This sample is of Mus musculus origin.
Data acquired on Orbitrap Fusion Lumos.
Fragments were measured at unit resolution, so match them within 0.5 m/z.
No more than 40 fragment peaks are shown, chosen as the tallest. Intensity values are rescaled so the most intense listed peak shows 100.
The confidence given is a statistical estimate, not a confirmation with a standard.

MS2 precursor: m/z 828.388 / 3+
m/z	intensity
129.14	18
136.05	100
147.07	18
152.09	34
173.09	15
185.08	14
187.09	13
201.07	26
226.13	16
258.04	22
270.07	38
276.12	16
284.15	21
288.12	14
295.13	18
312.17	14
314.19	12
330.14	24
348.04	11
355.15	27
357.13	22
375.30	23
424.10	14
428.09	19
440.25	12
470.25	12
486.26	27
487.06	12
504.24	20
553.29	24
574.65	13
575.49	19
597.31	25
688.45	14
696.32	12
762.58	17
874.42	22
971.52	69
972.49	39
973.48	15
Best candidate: no reliable match
Measured neutral mass: 2482.142 Da